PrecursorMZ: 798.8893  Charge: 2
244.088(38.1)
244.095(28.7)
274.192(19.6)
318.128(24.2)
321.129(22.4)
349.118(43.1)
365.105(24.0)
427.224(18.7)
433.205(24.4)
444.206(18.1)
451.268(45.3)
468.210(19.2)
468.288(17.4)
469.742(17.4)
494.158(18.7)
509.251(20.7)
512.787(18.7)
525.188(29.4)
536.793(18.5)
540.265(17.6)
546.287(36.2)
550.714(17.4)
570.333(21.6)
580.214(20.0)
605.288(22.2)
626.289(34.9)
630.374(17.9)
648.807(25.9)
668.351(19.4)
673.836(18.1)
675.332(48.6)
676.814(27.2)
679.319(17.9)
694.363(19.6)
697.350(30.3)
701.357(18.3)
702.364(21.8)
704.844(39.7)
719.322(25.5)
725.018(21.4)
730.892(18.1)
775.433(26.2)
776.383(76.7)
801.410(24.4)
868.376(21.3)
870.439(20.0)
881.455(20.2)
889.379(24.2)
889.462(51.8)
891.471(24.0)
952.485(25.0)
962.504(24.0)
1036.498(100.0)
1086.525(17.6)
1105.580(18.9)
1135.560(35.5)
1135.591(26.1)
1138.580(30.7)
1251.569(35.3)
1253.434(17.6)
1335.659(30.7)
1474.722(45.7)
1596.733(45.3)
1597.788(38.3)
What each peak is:
ion	m/z
y3	433.205
y4	546.287
y5	675.332
y6	776.383
y7	889.462
y8	1036.498
y9	1135.560
y11++	668.351
b3	349.118
a3	321.129
Best hit: SC[+71.0371]SIVM[+15.9949]LTELEER
Posterior probability: 0.99
Mods: propionamide on C2 and oxidation on M6
Calculated mass: 1595.7535 Da
Bond coverage: 9 of 12
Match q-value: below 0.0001
From protein: Receptor-type tyrosine-protein phosphatase alpha (PTPRA, P18433)
Residues: 626-638
Species: Homo sapiens
Stretches of unproven order: S1-C2, E11-R13

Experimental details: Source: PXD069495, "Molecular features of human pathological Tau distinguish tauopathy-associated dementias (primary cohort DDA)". Species of origin: Homo sapiens. Experimental condition: material: cerebral cortex; clinical group: Alzheimer disease; extract: sarkosyl-insoluble fraction. Proteins were cut into peptides with trypsin. The spectra were recorded on timsTOF Pro.